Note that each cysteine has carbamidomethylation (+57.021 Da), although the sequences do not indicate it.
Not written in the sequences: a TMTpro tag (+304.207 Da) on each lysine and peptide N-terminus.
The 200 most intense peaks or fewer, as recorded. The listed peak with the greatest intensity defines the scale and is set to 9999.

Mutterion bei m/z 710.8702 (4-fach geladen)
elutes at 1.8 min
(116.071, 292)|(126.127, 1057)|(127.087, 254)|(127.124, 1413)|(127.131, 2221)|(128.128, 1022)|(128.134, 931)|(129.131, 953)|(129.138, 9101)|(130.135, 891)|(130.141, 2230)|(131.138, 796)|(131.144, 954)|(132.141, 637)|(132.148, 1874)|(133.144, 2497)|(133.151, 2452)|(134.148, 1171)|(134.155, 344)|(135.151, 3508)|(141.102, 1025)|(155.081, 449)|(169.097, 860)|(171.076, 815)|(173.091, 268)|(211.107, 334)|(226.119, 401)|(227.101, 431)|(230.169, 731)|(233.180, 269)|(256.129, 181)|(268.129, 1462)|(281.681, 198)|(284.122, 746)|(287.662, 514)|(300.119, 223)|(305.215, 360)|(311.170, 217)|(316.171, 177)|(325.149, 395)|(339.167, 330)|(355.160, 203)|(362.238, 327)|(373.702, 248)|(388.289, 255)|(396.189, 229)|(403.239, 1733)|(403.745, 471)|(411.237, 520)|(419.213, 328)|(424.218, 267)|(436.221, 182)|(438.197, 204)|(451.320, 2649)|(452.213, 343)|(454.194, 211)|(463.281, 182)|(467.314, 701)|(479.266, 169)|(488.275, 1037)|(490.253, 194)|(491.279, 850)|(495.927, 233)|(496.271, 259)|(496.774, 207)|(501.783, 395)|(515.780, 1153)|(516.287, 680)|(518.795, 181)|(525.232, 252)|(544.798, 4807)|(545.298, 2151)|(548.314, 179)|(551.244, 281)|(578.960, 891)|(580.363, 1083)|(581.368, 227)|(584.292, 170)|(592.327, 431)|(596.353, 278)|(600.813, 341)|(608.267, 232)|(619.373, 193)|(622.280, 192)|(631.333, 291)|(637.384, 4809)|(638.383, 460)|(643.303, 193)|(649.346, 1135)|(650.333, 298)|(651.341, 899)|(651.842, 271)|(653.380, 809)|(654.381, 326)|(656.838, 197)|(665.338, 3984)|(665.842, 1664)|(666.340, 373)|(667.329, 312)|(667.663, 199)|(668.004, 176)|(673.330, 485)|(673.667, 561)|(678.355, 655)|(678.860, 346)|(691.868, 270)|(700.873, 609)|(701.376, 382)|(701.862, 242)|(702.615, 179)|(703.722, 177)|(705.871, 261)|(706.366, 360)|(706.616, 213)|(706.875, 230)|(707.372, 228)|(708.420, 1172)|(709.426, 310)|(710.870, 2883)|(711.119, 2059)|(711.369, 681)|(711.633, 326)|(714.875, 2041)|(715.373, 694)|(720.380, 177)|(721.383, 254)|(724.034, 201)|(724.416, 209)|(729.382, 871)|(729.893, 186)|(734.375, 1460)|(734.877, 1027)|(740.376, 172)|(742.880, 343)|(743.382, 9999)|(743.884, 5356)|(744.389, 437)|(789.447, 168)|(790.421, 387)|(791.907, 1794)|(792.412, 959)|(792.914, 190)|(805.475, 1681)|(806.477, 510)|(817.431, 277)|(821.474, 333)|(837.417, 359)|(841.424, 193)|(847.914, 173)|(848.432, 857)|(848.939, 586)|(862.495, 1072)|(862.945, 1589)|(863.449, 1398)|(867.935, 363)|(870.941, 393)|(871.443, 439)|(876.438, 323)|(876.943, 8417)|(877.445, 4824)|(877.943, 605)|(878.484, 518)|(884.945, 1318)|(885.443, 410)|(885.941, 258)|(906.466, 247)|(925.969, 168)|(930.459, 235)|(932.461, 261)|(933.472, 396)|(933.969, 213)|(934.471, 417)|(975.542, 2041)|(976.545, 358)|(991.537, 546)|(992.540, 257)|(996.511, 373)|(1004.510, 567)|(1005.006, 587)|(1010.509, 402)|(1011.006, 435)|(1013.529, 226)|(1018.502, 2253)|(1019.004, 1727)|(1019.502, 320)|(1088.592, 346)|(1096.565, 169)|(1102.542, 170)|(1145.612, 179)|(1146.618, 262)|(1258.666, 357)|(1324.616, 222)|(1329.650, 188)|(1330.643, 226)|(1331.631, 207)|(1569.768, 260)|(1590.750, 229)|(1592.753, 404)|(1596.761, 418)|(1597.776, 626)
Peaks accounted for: y1 +K at 451.320; y2 +E at 580.363; y3 +G at 637.384; y4 +A at 708.420; y5 +P at 805.475; y5 2+ at 403.239; y6 +G at 862.495; y7 +P[Oxidation] at 975.542; y7 2+ at 488.275; y8 +P[Oxidation] at 1088.592; y8 2+ at 544.798; y9 +G at 1145.612; y10 +P[Oxidation] at 1258.666; y11 2+ +P at 678.355; y20 2+ at 1096.565; b1 +G at 362.238; b2 +E at 491.279; b3 +T at 592.327; b4 +G at 649.346; b6 +PA at 817.431; b8 2+ +GR at 515.780; b10 2+ +P[Oxidation]G at 600.813; b11 +E at 1329.650; b11 2+ at 665.338; b12 2+ +V at 714.875; b13 2+ +G at 743.382; b14 2+ +P at 791.907; b15 2+ +P[Oxidation] at 848.432; b16 2+ +G at 876.943; b17 2+ +P[Oxidation] at 933.472; b19 2+ +P[Oxidation]G at 1018.502; b21 2+ +PA at 1102.542; y2-H2O 2+ at 281.681; y3-H2O at 619.373; y7-H2O 2+ at 479.266; b4-H2O at 631.333; b8-NH3 at 1013.529; b12-H2O 2+ at 705.871; b13-H2O 2+ at 734.375; b16-H2O 2+ at 867.935; a2 at 463.281; a6 at 789.447; precursor-H2O 4+ at 706.366; precursor-NH3 4+ at 706.616; precursor 4+ at 710.870; int. GP-CO at 127.087; int. PA-CO at 141.102; int. GP at 155.081; int. PA at 169.097; int. P[Oxidation]G at 171.076; int. PP[Oxidation] at 211.107; int. GPA at 226.119; int. P[Oxidation]P[Oxidation] at 227.101; int. TGP at 256.129; int. GPP[Oxidation] at 268.129; int. P[Oxidation]GP[Oxidation] at 284.122; int. P[Oxidation]GE at 300.119; int. GPP[Oxidation]G at 325.149; int. P[Oxidation]GPA at 339.167; int. PAGE at 355.160; int. P[Oxidation]GPAG at 396.189; int. P[Oxidation]P[Oxidation]GPA at 452.213; int. P[Oxidation]GP[Oxidation]P[Oxidation]G at 454.194; int. P[Oxidation]GPAGE at 525.232; int. PP[Oxidation]GP[Oxidation]P[Oxidation]G at 551.244; whole tag at 305.215; tag reporter at 126.127; tag reporter at 127.124; tag reporter at 127.131; tag reporter at 128.128; tag reporter at 128.134; tag reporter at 129.131; tag reporter at 129.138; tag reporter at 130.135; tag reporter at 130.141; tag reporter at 131.138; tag reporter at 131.144; tag reporter at 132.141; tag reporter at 132.148; tag reporter at 133.144; tag reporter at 133.151; tag reporter at 134.148; tag reporter at 134.155; tag reporter at 135.151; y5 2+ 13C at 403.745; y8 2+ 13C at 545.298; y2 13C at 581.368; y3 13C at 638.383; b11 2+ 13C at 665.842; b11 2+ 13C2 at 666.340; y11 2+ 13C at 678.860; y4 13C at 709.426; precursor 4+ 13C at 711.119; precursor 4+ 13C2 at 711.369; b12 2+ 13C at 715.373; b13-H2O 2+ 13C at 734.877; b13 2+ 13C at 743.884; b13 2+ 13C2 at 744.389; b14 2+ 13C at 792.412; b14 2+ 13C2 at 792.914; y5 13C at 806.477; b15 2+ 13C at 848.939; b16 2+ 13C at 877.445; b16 2+ 13C2 at 877.943; b17 2+ 13C at 933.969; b17 2+ 13C2 at 934.471; y7 13C at 976.545; b19 2+ 13C at 1019.004; b19 2+ 13C2 at 1019.502; b11 13C at 1330.643
Best match: GETGPAGRP[Oxidation]GEVGPP[Oxidation]GP[Oxidation]P[Oxidation]GPAGEK - medium, 70%

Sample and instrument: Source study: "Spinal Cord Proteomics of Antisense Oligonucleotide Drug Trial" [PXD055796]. The sample originates from Homo sapiens. Experimental condition: run type: fraction series; material: spinal cord tissue; extract: high-pH reversed-phase peptide fraction; fraction: 54. Digestion of the proteins employed trypsin. Fragment spectra were generated by HCD and measured on Orbitrap Astral.